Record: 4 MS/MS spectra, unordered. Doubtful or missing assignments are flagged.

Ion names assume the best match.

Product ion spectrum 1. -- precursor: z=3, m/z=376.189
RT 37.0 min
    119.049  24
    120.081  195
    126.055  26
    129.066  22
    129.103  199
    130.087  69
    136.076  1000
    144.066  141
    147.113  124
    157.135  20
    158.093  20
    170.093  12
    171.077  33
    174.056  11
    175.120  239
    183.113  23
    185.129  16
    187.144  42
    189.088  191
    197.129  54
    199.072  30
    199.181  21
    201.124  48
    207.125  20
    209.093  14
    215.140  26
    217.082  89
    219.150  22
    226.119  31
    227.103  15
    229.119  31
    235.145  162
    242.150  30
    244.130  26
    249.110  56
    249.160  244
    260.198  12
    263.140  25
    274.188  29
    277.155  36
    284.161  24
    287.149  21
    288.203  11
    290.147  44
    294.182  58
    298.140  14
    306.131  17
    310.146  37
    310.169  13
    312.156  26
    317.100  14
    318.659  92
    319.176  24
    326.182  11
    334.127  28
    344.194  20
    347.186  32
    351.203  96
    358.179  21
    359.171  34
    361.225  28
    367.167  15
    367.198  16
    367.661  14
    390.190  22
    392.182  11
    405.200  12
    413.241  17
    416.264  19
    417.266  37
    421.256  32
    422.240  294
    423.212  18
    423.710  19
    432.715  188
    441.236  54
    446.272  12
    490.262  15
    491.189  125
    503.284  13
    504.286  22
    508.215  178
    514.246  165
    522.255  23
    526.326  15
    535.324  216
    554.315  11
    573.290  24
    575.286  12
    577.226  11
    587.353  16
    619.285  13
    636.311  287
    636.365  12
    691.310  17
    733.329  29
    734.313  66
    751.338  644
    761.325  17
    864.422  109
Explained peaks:
175.120 → y1 +R
290.147 → y2 +D
508.215 → y3 +W[Dioxidation]
636.311 → y4 +K
318.659 → y4^2
751.338 → y5 +D
864.422 → y6 +L
432.715 → y6^2
514.246 → y7^2 +Y
263.140 → b2 +VY
158.093 → y1-NH3
491.189 → y3-NH3
619.285 → y4-NH3
310.146 → y4-NH3^2
733.329 → y5-H2O
734.313 → y5-NH3
367.167 → y5-H2O^2
367.661 → y5-NH3^2
423.710 → y6-H2O^2
235.145 → a2
201.124 → int(LD-CO)
229.119 → int(LD)
244.130 → int(DK)
249.160 → int(YL-CO)
277.155 → int(YL)
392.182 → int(YLD)
575.286 → int(LDKW[Dioxidation])
577.226 → int(DKW[Dioxidation]D)
136.076 → Imm-Y
Likeliest peptide: VYLDKW[Dioxidation]DR
ID confidence: 90%
Explained intensity: 56%
Measured neutral mass: 1125.545 Da
Order not fixed by the main ion series: none

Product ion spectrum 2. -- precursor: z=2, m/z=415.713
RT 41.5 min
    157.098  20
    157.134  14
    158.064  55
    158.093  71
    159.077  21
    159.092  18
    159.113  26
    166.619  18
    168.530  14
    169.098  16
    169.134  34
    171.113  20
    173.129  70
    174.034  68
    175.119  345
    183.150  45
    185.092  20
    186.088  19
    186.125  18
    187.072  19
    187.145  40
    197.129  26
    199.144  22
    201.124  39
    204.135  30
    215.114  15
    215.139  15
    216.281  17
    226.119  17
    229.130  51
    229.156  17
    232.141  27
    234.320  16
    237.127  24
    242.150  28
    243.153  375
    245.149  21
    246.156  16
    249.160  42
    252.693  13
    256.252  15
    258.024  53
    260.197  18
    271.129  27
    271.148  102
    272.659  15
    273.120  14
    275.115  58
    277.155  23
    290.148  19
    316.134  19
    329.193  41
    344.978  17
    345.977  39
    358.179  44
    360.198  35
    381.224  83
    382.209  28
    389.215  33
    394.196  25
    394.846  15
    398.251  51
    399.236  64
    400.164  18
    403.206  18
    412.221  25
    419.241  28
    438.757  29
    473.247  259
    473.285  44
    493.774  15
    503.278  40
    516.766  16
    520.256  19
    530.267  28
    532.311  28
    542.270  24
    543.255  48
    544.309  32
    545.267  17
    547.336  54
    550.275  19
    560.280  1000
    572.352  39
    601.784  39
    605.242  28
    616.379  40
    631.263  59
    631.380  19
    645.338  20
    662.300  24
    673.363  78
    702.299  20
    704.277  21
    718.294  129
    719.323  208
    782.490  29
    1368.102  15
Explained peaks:
175.119 → y1 +R
473.247 → y4 +PSN
237.127 → y4^2
560.280 → y5 +S
673.363 → y6 +I
158.064 → b1 +[Delta:H(2)C(2)]-M
271.148 → b2 +I
358.179 → b3 +S
542.270 → b5 +PS
158.093 → y1-NH3
543.255 → y5-NH3
243.153 → a2
157.098 → int(SP-CO)
173.129 → int(IS-CO)
185.092 → int(SP)
201.124 → int(IS)
Likeliest peptide: [Delta:H(2)C(2)]-MISPSNR
ID confidence: 80%
Measured neutral mass: 829.411 Da

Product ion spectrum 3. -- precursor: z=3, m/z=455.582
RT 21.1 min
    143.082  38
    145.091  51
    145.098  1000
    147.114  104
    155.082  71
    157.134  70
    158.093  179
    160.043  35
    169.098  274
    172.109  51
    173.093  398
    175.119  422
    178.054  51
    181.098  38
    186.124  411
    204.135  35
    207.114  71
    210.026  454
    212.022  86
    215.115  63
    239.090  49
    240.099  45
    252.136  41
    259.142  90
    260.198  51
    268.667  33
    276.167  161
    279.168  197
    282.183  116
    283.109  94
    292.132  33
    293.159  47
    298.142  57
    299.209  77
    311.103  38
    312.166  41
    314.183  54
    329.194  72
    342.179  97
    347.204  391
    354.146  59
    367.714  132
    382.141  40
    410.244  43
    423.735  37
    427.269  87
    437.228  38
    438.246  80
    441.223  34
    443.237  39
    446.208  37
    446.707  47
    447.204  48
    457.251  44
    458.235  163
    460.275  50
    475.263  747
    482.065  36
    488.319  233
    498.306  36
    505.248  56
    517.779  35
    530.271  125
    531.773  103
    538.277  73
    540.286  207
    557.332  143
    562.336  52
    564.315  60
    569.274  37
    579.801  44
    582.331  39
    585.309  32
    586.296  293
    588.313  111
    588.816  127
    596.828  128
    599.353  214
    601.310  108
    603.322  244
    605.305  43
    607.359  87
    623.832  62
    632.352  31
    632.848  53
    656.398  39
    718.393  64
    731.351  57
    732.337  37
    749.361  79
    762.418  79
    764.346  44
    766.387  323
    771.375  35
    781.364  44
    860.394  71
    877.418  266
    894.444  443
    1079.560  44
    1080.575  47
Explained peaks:
175.119 → y1 +R
276.167 → y2 +T
347.204 → y3 +A
475.263 → y4 +Q
603.322 → y5 +Q
766.387 → y6 +Y
894.444 → y7 +Q
1079.560 → y8 +K[Carbamidomethyl]
540.286 → y8^2
596.828 → y9^2 +I
632.352 → y10^2 +A
173.093 → b2 +TA
599.353 → b5 +IK[Carbamidomethyl]Q
762.418 → b6 +Y
158.093 → y1-NH3
259.142 → y2-NH3
329.194 → y3-H2O
457.251 → y4-H2O
458.235 → y4-NH3
585.309 → y5-H2O
586.296 → y5-NH3
293.159 → y5-H2O^2
749.361 → y6-NH3
877.418 → y7-NH3
531.773 → y8-NH3^2
588.313 → y9-NH3^2
623.832 → y10-NH3^2
155.082 → b2-H2O
582.331 → b5-NH3
437.228 → b7-NH3^2
145.098 → a2
292.132 → int(QY)
299.209 → int(IK[Carbamidomethyl])
314.183 → int(K[Carbamidomethyl]Q)
427.269 → int(IK[Carbamidomethyl]Q)
498.306 → int(AIK[Carbamidomethyl]Q)
605.305 → int(K[Carbamidomethyl]QYQ)
588.816 → y9-NH3^2 isotope
Likeliest peptide: TAIK[Carbamidomethyl]QYQQATR
ID confidence: 90%
Explained intensity: 59%
Measured neutral mass: 1363.724 Da
Order not fixed by the main ion series: none

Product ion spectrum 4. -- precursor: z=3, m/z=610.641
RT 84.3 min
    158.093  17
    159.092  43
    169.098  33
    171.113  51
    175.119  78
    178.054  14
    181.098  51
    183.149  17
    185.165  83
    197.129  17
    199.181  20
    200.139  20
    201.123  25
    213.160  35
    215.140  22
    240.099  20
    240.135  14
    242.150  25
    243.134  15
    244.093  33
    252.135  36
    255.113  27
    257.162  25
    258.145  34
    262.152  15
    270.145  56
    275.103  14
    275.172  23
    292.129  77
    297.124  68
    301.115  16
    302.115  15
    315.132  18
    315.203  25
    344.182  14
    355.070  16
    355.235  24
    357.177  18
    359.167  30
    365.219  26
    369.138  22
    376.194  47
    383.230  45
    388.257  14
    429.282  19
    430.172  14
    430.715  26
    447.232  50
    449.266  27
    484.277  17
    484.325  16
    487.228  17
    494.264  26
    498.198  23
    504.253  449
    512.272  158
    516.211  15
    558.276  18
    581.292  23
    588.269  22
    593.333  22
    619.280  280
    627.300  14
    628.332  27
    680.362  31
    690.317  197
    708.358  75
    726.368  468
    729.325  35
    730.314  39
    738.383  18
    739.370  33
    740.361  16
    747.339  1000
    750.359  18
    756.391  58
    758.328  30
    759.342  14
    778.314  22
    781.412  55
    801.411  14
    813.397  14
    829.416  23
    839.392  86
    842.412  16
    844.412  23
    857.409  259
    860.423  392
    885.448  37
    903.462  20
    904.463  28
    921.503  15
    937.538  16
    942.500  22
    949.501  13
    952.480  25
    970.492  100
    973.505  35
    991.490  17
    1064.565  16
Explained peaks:
175.119 → y1 +R
262.152 → y2 +S
376.194 → y3 +N
447.232 → y4 +A
504.253 → y5 +G
619.280 → y6 +D
690.317 → y7 +A
747.339 → y8 +G
860.423 → y9 +I
430.715 → y9^2
973.505 → y10 +I
169.098 → b2 +PA
270.145 → b3 +T
383.230 → b4 +L
512.272 → b5 +E
726.368 → b7 +VD
857.409 → b8 +M
970.492 → b9 +I
158.093 → y1-NH3
359.167 → y3-NH3
487.228 → y5-NH3
729.325 → y8-H2O
730.314 → y8-NH3
842.412 → y9-H2O
252.135 → b3-H2O
365.219 → b4-H2O
494.264 → b5-H2O
593.333 → b6-H2O
708.358 → b7-H2O
839.392 → b8-H2O
952.480 → b9-H2O
242.150 → a3
355.235 → a4
484.277 → a5
829.416 → a8
942.500 → a9
171.113 → int(IG)
197.129 → int(TL-H2O)
215.140 → int(TL)
243.134 → int(LE)
244.093 → int(GAD)
301.115 → int(GADG)
315.132 → int(ADGA)
344.182 → int(TLE)
357.177 → int(IGAD)
Likeliest peptide: PATLEVDMIIGADGANSR
ID confidence: 99%
Explained intensity: 76%
Measured neutral mass: 1828.901 Da
Order not fixed by the main ion series: P1-A2, V6-D7

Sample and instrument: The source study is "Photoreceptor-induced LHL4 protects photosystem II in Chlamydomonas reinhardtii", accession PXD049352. organism=Chlamydomonas reinhardtii. The study examines how the LHC-like protein LHL4, induced by UV-B and blue light photoreceptor signalling in Chlamydomonas reinhardtii, protects photosystem II under light stress. Crosslinking mass spectrometry was applied to LHL4-containing blue native gel bands from thylakoids to map its interaction with monomeric photosystem II core complexes. Enzyme: trypsin. Acquisition instrument: Orbitrap Exploris 480.